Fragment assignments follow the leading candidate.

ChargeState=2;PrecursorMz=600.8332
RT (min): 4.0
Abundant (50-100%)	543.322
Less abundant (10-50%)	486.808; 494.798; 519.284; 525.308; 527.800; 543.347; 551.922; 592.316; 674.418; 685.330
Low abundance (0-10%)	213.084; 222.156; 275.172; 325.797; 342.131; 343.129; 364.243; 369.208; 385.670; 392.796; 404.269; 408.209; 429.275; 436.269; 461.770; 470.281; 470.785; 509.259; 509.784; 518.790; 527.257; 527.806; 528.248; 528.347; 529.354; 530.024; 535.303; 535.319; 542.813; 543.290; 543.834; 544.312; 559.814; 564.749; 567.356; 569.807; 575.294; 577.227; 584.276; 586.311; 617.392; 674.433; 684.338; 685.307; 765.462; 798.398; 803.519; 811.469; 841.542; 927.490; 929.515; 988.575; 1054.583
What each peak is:
mz,ion
275.172,y2
617.392,y5
674.418,y6
988.575,y9
494.798,y9²⁺
543.322,y10²⁺
213.084,b2
342.131,b3
584.276,b6
685.307,b7
798.398,b8
1054.583,b10
527.800,b10²⁺
841.542,y8-H2O
518.790,b10-H2O²⁺
519.284,b10-NH3²⁺
592.316,precursor-NH3²⁺
Best hit: DPEGKGTIKKQ - very strong
Precursor error: +0.7 ppm
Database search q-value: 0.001
Source protein: Myosin regulatory light chain 11 (Myl11, P97457)
Organism: Mus musculus
Stretches of unproven order: G4-K5

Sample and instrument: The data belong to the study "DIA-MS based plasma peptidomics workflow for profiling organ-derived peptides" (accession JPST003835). The specimen is from Mus musculus. Sample details: material: muscle; extract: endogenous peptide extract. Prep note: protease digestion skipped. The instrument in this experiment was timsTOF HT.